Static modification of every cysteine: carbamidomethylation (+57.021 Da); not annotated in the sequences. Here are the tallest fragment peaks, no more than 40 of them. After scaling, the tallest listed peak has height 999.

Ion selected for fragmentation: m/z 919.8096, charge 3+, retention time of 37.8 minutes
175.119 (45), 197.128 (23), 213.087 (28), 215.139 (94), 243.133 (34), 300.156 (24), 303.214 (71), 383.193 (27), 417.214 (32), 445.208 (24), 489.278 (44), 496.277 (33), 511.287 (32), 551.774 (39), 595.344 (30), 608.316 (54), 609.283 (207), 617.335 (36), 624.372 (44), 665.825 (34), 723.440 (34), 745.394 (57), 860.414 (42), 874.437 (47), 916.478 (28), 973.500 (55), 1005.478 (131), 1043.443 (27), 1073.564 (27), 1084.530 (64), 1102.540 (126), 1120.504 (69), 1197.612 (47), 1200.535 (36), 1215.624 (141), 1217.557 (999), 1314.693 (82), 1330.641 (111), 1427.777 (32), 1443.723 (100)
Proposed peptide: EIGYEKPVGELVLLPDMEQQGEKR
Estimated probability: 0.99
Could also be: none in contention
PTMs: none; Theoretical neutral mass: 2756.4055 Da; Error: +0.5 ppm; Intensity explained: 93%; Backbone bonds with an ion: 17 of 23; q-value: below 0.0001; Source protein: Peptidase family M4, thermolysin (Fjoh_0886, A5FLJ5); Protein's organism: Flavobacterium johnsoniae; Neutral mass: 2756.407 Da; Order taken from the database: E1-I2, Y4-V8, G21-E22
Fragment ions: {"1217.56": "y10", "609.28": "y10 2+", "1215.62": "b11", "1005.48": "y8", "1102.54": "b10", "1330.64": "y11", "1443.72": "y12", "215.14": "a2", "1314.69": "b12", "303.21": "y2", "1120.50": "y9", "1084.53": "b10-H2O", "745.39": "y6", "973.50": "b9", "608.32": "b11 2+", "874.44": "y7", "1197.61": "b11-H2O", "175.12": "y1", "489.28": "y4", "551.77": "b10 2+", "617.34": "y5", "1200.54": "y10-NH3", "243.13": "b2", "665.83": "y11 2+", "496.28": "internal PVGEL", "1427.78": "b13", "595.34": "internal PVGELV", "916.48": "b8", "213.09": "internal PD", "383.19": "internal PVGE", "300.16": "b3", "445.21": "b4-H2O", "197.13": "internal PV"}

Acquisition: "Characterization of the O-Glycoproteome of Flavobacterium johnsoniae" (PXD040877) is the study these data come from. The sample was sourced from Flavobacterium johnsoniae UW101. Recorded for this sample: strain: UW101; extract: SDS-PAGE gel bands, trypsin digest. Digestion: trypsin. Instrument of acquisition: Orbitrap Fusion Lumos.